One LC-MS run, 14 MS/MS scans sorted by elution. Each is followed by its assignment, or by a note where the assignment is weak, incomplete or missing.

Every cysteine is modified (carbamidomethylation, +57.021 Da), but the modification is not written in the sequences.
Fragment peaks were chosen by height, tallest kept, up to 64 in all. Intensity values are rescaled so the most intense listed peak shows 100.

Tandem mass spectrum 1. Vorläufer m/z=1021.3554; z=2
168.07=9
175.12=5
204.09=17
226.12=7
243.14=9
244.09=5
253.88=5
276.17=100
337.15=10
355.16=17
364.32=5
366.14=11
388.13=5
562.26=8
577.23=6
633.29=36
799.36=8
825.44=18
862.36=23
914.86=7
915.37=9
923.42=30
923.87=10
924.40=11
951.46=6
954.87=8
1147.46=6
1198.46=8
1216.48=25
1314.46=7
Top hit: EEENKS(+79.97)SS(+79.97)EGGDAGNDTR 45%; alternatively EEENKS(+79.97)S(+79.97)SEGGDAGNDTR 40%; alternatively EEENKSS(+79.97)S(+79.97)EGGDAGNDTR 5%
The peaks do not settle the modification site.
Matched peaks (first sequence):
  175.12 y1
  243.14 int NK
  244.09 int EN
  276.17 y2
  388.13 b3
  562.26 y5
  633.29 y6
  862.36 y9
  1147.46 y12-H3PO4
  1314.46 y13-H3PO4

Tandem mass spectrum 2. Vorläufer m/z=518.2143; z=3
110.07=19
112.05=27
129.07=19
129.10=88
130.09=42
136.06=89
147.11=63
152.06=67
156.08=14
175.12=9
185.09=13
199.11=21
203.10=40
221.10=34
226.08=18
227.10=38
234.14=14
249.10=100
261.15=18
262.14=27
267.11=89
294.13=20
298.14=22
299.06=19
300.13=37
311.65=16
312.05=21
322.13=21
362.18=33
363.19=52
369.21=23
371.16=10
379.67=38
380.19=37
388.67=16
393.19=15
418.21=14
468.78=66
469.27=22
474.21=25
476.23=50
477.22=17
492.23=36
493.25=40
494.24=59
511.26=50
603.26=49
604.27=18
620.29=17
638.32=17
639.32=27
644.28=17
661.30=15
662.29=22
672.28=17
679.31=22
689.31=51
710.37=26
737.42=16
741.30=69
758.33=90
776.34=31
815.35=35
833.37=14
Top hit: EHLNQGSS(+79.97)QETDK 75%; alternatively EHLNQGS(+79.97)SQETDK 20%
The peaks do not settle the modification site.
Matched peaks (first sequence):
  110.07 immonium H
  129.10 y1-H2O
  130.09 y1-NH3
  147.11 y1
  249.10 b2-H2O
  262.14 y2
  267.11 b2
  300.13 int NQG
  311.65 b5++
  362.18 b3-H2O
  363.19 y3
  380.19 b3
  388.67 y7-H3PO4++
  474.21 y4-H2O
  476.23 b4-H2O
  492.23 y4
  493.25 int HLNQ
  494.24 b4
  603.26 y5-NH3
  604.27 b5-H2O
  620.29 y5
  661.30 b6-H2O
  662.29 b6-NH3
  679.31 b6
  689.31 y6-H3PO4
  776.34 y7-H3PO4
  833.37 y8-H3PO4

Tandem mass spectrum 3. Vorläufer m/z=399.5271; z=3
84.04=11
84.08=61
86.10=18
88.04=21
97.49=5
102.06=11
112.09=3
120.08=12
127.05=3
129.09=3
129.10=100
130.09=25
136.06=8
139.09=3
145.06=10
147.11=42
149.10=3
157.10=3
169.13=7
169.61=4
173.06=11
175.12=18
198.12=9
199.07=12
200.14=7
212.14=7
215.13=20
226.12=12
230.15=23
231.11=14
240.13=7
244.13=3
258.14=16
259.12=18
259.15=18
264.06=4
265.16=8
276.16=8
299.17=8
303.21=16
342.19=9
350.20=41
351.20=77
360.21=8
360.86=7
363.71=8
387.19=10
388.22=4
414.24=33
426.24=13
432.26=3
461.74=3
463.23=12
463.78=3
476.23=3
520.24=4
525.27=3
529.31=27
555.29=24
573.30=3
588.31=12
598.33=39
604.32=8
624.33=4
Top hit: DGVTKS(+79.97)PEKR 99%
Calculated monoisotopic mass: 1195.5598 Da
Residues the ladder does not order: D1-G2, T4-S6
Matched peaks:
  84.04 immonium E-H2O
  84.08 immonium K-NH3
  88.04 a1
  102.06 immonium E
  112.09 immonium R-NH3
  145.06 a2
  173.06 b2
  175.12 y1
  240.13 int GVT-H2O
  244.13 a3
  258.14 int GVT
  265.16 y4++
  303.21 y2
  363.71 y6-H3PO4++
  414.24 y3-H2O
  432.26 y3
  463.23 y7++
  463.78 y8-H3PO4++
  529.31 y4
  598.33 y5-H3PO4

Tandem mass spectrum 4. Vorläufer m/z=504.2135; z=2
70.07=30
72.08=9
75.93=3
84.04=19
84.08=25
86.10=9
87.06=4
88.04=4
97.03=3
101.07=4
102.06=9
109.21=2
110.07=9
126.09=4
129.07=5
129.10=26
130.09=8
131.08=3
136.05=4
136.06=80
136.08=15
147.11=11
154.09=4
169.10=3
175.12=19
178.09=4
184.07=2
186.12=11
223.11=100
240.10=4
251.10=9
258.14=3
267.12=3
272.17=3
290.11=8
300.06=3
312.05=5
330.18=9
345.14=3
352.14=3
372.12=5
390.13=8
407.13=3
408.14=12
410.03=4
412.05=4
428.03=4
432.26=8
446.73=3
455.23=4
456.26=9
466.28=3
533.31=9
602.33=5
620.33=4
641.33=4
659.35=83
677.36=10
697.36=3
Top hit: SYGS(+79.97)TASVR 90%; alternatively S(+79.97)YGSTASVR 10%
The peaks do not settle the modification site.
Calculated monoisotopic mass: 1006.4121 Da
Residues the ladder does not order: S1-Y2, G3-S4, A6-V8
Matched peaks (first sequence):
  72.08 immonium V
  136.08 immonium Y
  175.12 y1
  223.11 a2
  251.10 b2
  258.14 int ASV
  290.11 b3-H2O
  330.18 y7-H3PO4++
  432.26 y4
  455.23 precursor-H3PO4++
  533.31 y5
  602.33 y6-H3PO4
  659.35 y7-H3PO4

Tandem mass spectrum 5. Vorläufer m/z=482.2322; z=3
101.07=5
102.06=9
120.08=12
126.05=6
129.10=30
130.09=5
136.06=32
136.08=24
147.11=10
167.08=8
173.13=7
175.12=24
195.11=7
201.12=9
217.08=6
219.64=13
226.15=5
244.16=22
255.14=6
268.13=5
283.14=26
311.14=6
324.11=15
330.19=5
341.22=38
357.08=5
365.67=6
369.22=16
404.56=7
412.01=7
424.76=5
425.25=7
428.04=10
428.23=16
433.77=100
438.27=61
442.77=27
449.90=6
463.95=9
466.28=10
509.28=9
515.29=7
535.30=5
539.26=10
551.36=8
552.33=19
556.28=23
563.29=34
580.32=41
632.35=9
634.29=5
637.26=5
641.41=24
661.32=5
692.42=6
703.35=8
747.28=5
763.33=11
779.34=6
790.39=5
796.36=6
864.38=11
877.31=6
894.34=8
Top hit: KGNS(+79.97)PNSELPPPK 75%; alternatively KGNSPNS(+79.97)ELPPPK 10%
The peaks do not settle the modification site.
Protein match: Protein PRRC2A (PRRC2A, Q5TM26)
Residues: 377-389
Organism: Macaca mulatta
Matched peaks (first sequence):
  102.06 immonium E
  129.10 y1-H2O
  130.09 y1-NH3
  147.11 y1
  219.64 y4++
  226.15 y2-H2O
  244.16 y2
  283.14 b3-NH3
  341.22 y3
  438.27 y4
  551.36 y5
  747.28 b7-H2O
  796.36 b8-H3PO4
  877.31 b8-NH3
  894.34 b8

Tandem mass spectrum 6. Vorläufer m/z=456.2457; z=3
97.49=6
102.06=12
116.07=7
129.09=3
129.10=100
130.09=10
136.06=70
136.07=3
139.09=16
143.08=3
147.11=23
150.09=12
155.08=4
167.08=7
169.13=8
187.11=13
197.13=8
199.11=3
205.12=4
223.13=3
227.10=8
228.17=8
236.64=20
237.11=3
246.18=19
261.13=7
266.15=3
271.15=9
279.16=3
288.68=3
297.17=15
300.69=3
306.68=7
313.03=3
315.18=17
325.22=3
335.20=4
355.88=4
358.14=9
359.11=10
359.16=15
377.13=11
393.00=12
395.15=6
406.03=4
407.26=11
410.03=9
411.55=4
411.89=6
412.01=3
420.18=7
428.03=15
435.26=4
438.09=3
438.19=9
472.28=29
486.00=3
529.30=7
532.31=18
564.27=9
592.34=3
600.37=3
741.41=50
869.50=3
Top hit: KKFHQLSS(+79.97)AIK 75%; alternatively KKFHQLS(+79.97)SAIK 10%
The peaks do not settle the modification site.
Protein match: non-specific serine/threonine protein kinase (Tssk1b, A0A8I6AN48)
Residues: 115-125
Organism: Rattus norvegicus
Matched peaks (first sequence):
  129.10 b2++
  130.09 y1-NH3
  147.11 y1
  300.69 y6-H3PO4++
  335.20 b5++
  435.26 b7++
  600.37 y6-H3PO4
  869.50 b7

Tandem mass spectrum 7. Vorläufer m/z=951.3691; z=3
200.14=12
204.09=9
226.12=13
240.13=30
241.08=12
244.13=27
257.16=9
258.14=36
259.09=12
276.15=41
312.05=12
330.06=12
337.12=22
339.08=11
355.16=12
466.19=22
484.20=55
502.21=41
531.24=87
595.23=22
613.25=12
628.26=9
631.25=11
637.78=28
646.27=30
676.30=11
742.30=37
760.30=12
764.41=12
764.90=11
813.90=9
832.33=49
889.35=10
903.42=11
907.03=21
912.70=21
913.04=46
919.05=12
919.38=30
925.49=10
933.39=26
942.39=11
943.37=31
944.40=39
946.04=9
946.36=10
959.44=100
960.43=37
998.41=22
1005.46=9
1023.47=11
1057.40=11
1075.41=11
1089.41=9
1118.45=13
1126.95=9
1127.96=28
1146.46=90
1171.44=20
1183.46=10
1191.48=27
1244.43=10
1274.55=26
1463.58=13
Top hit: EDKEEEEGENYQKGEQGEDGS(+79.97)EEK 99%
Calculated monoisotopic mass: 2851.0829 Da
Residues the ladder does not order: E1-E4, Y11-K13, G14-E22, E23-K24
Matched peaks:
  241.08 int EE-H2O
  244.13 int DK
  257.16 int QK
  258.14 y2-H2O
  259.09 int EE
  276.15 y2
  355.16 b3-H2O
  484.20 b4-H2O
  502.21 b4
  531.24 y5-H3PO4
  595.23 b10++
  613.25 b5-H2O
  631.25 b5
  637.78 y12-H3PO4++
  646.27 y6-H3PO4
  742.30 b6-H2O
  760.30 b6
  832.33 y14++
  889.35 b7
  933.39 y17-H3PO4++
  946.36 b8
  1057.40 b9-H2O
  1075.41 b9
  1089.41 y10-H3PO4
  1126.95 y20-H3PO4++
  1146.46 y11-H3PO4
  1171.44 b10-H2O
  1191.48 y21-H3PO4++
  1244.43 y11
  1274.55 y12-H3PO4

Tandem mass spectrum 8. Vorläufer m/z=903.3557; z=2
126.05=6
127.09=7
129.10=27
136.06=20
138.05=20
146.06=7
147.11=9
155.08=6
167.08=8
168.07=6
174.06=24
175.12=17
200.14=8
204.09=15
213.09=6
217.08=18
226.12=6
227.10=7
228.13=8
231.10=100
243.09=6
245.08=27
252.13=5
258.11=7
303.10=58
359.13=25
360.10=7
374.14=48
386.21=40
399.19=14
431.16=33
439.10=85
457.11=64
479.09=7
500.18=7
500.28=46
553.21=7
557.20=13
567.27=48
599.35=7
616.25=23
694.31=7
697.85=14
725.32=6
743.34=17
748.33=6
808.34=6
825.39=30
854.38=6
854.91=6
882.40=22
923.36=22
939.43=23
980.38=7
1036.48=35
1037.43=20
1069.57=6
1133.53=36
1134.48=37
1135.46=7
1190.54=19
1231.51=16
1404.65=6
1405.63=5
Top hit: (+42.01)-MEAGSGPPGGPGSES(+79.97)PNR 90%
Calculated monoisotopic mass: 1804.7087 Da
Residues the ladder does not order: S5-G6, P7-G9, P11-G12, S13-E14, P16-N17
Matched peaks:
  127.09 int GP-CO
  146.06 a1
  155.08 int GP
  174.06 b1
  175.12 y1
  217.08 int SE
  252.13 int GPP
  258.11 int EAG
  303.10 b2
  374.14 b3
  386.21 y3
  431.16 b4
  500.18 b5-H2O
  553.21 y4
  557.20 b6-H2O
  567.27 y12-H3PO4++
  616.25 y12++
  808.34 b9-H2O
  825.39 y8-H3PO4
  882.40 y9-H3PO4
  923.36 y8
  939.43 y10-H3PO4
  980.38 y9
  1036.48 y11-H3PO4
  1037.43 b12
  1133.53 y12-H3PO4
  1190.54 y13-H3PO4
  1231.51 y12
  1405.63 y16-H3PO4

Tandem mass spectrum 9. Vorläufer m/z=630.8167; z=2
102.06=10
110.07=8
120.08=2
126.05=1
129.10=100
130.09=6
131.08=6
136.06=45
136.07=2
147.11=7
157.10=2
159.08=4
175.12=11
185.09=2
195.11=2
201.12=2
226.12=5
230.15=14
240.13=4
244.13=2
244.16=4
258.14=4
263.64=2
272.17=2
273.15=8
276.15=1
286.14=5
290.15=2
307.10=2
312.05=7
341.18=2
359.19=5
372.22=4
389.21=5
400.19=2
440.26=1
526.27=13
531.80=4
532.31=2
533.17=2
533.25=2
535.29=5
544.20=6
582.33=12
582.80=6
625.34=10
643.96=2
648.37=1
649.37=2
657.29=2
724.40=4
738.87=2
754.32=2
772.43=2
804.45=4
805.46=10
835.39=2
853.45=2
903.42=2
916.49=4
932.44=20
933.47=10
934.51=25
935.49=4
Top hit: KTETIM(+15.99)DAAHK 90%
Calculated monoisotopic mass: 1259.6180 Da
Residues the ladder does not order: K1-T2, T4-D7, A8-H10
Matched peaks:
  102.06 immonium E
  110.07 immonium H
  129.10 y1-H2O
  130.09 y1-NH3
  147.11 y1
  230.15 b2
  341.18 b3-H2O
  359.19 b3
  835.39 b7

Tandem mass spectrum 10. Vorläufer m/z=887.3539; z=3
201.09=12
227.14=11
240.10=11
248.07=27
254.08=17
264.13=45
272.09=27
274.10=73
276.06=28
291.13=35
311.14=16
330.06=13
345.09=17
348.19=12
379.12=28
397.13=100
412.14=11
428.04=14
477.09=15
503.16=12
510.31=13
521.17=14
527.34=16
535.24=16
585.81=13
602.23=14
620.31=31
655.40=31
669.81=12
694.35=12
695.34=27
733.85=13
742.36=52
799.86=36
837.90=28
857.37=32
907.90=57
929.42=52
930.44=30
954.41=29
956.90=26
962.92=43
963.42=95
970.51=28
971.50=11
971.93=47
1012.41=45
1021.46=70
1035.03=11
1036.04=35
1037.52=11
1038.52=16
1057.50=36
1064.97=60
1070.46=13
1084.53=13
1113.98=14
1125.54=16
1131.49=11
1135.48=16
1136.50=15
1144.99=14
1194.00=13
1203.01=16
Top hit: SADCSVQTDDEDS(+79.97)AEWEQPVRR 99%
Calculated monoisotopic mass: 2659.0494 Da
Residues the ladder does not order: S1-D3, V6-Q7, T8-S13, A14-E15, W16-E17, P19-R22
Matched peaks:
  201.09 int AE
  248.07 int CS
  274.10 b3
  276.06 int DC
  503.16 b5-H2O
  510.31 y4-NH3
  521.17 b5
  527.34 y4
  585.81 y9++
  602.23 b6-H2O
  620.31 y10-H3PO4++
  655.40 y5
  742.36 y12-H3PO4++
  799.86 y13-H3PO4++
  857.37 y14-H3PO4++
  907.90 y15-H3PO4++
  956.90 y15++
  970.51 y7
  971.93 y16-H3PO4++
  1012.41 y16-NH3++
  1021.46 y17-H3PO4++
  1064.97 y18-H3PO4++
  1070.46 y17++
  1113.98 y18++
  1144.99 y19-H3PO4++
  1194.00 y19++

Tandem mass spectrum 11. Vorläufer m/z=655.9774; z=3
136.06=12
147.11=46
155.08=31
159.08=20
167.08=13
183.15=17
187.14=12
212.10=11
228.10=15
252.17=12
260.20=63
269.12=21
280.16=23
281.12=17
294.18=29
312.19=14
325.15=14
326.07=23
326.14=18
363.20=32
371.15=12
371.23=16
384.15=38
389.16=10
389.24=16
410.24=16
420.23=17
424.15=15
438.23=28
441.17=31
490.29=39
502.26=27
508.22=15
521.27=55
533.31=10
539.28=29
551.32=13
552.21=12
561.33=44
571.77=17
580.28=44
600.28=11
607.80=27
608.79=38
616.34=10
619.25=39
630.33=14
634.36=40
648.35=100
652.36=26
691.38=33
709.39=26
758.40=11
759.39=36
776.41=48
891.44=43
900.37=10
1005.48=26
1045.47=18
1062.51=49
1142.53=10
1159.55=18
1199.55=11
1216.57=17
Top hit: TGS(+79.97)PLTIGPGNDQSATEIK 98%
Calculated monoisotopic mass: 1964.9092 Da
Residues the ladder does not order: T1-G2, P4-I7
Matched peaks:
  147.11 y1
  155.08 int GP
  159.08 b2
  212.10 int GPG
  228.10 b3-H3PO4
  260.20 y2
  269.12 int PGN
  294.18 int PLT-H2O
  312.19 int PLT
  325.15 b4-H3PO4
  326.07 b3
  326.14 int GPGN
  371.23 y3-H2O
  384.15 int PGND
  389.16 int SATE
  389.24 y3
  438.23 b5-H3PO4
  490.29 y4
  539.28 b6-H3PO4
  561.33 y5
  571.77 y11-NH3++
  580.28 y11++
  600.28 y12-NH3++
  608.79 y12++
  619.25 b6-H2O
  648.35 y6
  652.36 b7-H3PO4
  709.39 b8-H3PO4
  758.40 y7-H2O
  759.39 y7-NH3
  776.41 y7
  891.44 y8
  1005.48 y9
  1045.47 y10-NH3
  1062.51 y10
  1142.53 y11-NH3
  1159.55 y11
  1199.55 y12-NH3
  1216.57 y12

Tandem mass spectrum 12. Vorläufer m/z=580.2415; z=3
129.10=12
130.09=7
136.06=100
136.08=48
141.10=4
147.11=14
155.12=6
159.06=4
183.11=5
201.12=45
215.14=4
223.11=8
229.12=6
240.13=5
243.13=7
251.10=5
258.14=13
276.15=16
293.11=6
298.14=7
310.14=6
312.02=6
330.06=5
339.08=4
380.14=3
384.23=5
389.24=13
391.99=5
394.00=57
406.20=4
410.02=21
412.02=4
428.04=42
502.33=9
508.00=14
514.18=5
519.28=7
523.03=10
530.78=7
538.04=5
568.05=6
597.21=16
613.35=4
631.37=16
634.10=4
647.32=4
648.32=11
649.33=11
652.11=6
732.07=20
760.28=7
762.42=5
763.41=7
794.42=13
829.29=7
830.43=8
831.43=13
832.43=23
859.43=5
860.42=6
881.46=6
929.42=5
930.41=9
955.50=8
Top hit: T(+79.97)PEDGDYSYEIIEK 98%
Calculated monoisotopic mass: 1737.7022 Da
Residues the ladder does not order: T1-Y7
Matched peaks:
  129.10 y1-H2O
  130.09 y1-NH3
  136.08 immonium Y
  147.11 y1
  258.14 y2-H2O
  276.15 y2
  310.14 b3-H3PO4
  380.14 int SYE
  389.24 y3
  406.20 int YEI
  502.33 y4
  514.18 int PEDGD
  519.28 int YEII
  597.21 b6-H3PO4
  613.35 y5-H2O
  631.37 y5
  760.28 b7-H3PO4
  794.42 y6
  881.46 y7

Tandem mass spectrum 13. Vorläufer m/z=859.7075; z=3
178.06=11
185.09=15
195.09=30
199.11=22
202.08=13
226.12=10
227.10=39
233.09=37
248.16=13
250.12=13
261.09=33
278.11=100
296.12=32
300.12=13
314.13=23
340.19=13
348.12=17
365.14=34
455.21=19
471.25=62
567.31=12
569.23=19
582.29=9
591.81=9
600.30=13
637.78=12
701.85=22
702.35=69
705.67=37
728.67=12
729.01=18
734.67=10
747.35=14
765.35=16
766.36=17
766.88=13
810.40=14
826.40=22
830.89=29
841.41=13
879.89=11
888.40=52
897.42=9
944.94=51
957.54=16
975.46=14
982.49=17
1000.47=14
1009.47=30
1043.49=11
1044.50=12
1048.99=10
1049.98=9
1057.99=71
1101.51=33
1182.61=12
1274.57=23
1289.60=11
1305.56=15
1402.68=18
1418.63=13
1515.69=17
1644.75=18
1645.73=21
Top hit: YNSPELDEEGYSIRPEEPGS(+79.97)TK 95%
Calculated monoisotopic mass: 2576.0956 Da
Residues the ladder does not order: Y1-N2, P4-E17, P18-S20, T21-K22
Matched peaks:
  185.09 int SP
  199.11 int PE-CO
  202.08 int NS
  227.10 int PE
  248.16 y2
  250.12 a2
  261.09 b2-NH3
  278.11 b2
  296.12 int SPE-H2O
  314.13 int SPE
  340.19 int PEL
  348.12 b3-NH3
  365.14 b3
  455.21 int PELD
  471.25 y5-H3PO4
  569.23 y5
  591.81 y11-H3PO4++
  600.30 y6-H3PO4
  701.85 y13-H3PO4++
  766.36 y14-H3PO4++
  826.40 y8-H3PO4
  830.89 y15-H3PO4++
  888.40 y16-H3PO4++
  944.94 y17-H3PO4++
  982.49 y9-H3PO4
  1009.47 y18-H3PO4++
  1057.99 y19-H3PO4++
  1101.51 y20-H3PO4++
  1182.61 y11-H3PO4
  1402.68 y13-H3PO4

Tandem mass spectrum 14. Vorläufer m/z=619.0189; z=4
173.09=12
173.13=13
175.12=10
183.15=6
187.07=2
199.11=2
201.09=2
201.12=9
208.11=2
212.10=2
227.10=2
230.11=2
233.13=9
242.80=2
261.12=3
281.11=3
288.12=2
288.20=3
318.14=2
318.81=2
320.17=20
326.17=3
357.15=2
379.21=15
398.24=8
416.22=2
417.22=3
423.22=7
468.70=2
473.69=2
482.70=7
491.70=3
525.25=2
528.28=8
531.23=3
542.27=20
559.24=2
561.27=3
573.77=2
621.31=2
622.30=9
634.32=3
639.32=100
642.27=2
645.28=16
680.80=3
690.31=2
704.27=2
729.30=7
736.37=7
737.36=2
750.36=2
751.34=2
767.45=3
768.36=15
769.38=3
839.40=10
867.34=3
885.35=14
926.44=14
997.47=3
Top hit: TAACHTSSS(+79.97)PPIDAASAEPYGFR 70%; alternatively TAACHTSS(+79.97)SPPIDAASAEPYGFR 25%
The peaks do not settle the modification site.
Matched peaks (first sequence):
  173.09 b2
  175.12 y1
  187.07 int DA
  199.11 int EP-CO
  201.09 int AE
  212.10 int AAS-H2O
  227.10 int EP
  230.11 int AAS
  233.13 int PY-CO
  261.12 int PY
  288.12 int SAE
  318.14 int PYG
  320.17 y5++
  326.17 int PID
  379.21 y3
  423.22 int PPID
  491.70 b10-H3PO4++
  525.25 y4-NH3
  542.27 y4
  622.30 y5-NH3
  639.32 y5
  642.27 b6
  729.30 b7
  750.36 y6-H2O
  751.34 y6-NH3
  839.40 y7
  885.35 b9-H3PO4
  926.44 y8
  997.47 y9

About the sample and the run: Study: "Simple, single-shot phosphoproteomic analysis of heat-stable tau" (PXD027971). The study covers Macaca mulatta and Rattus norvegicus. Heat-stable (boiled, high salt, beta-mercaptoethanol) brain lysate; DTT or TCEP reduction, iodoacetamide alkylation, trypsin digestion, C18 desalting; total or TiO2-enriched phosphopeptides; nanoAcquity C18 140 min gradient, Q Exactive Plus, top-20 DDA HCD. Recorded for this sample: material: dorsolateral prefrontal cortex; time: 15.5 years of age; age group: young; extract: heat-stable fraction, TiO2 phosphopeptide enrichment. Digestion: trypsin.